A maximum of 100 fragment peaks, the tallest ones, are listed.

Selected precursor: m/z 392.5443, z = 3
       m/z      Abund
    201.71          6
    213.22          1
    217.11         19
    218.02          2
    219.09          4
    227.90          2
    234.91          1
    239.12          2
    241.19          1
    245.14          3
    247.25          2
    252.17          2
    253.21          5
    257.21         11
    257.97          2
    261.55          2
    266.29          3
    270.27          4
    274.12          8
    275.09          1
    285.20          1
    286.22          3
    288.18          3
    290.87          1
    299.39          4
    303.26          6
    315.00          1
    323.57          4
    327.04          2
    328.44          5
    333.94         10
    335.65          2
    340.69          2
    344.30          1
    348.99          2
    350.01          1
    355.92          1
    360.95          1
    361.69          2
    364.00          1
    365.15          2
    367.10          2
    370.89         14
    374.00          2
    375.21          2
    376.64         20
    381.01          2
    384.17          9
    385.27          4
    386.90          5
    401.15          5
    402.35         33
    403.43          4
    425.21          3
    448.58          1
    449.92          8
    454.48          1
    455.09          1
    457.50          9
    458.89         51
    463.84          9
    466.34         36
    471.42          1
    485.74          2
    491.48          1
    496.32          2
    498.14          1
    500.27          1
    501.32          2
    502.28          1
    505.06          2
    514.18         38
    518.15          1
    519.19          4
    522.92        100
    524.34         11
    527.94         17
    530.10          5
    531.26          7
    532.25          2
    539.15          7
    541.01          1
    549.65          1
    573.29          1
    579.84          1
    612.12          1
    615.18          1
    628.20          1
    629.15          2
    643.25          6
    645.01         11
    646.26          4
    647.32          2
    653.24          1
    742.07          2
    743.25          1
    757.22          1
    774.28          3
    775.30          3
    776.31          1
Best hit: MIREDEVRK (near certain)
PTMs: none | Monoisotopic mass: 1174.6128 Da | Intensity explained: 41% | Bond coverage: 7 of 8 | Protein match: Iron-sulfur cluster carrier protein (salA, P50863) | Neutral mass: 1174.611 Da | Stretches of unproven order: R8-K9
Ions assigned:
ion	m/z
y2 +RK	303.26
y3 +V	402.35
y4 +E	531.26
y6 +ED	775.30
y7^2 +R	466.34
y8^2 +I	522.92
b2 +MI	245.14
b3 +R	401.15
b4 +E	530.10
b5 +D	645.01
b6 +E	774.28
a2	217.11
b3-17 or y3-18	384.17
y3 iso1	403.43
y4 iso1	532.25
y6 iso1	776.31

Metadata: Sampled organism(s): Bacillus subtilis subsp. subtilis NCIB 3610 = ATCC 6051 = DSM 10. Digestion of the proteins employed trypsin. Fragmentation mode: HCD. MS2 resolution: low (0.5 m/z tolerance).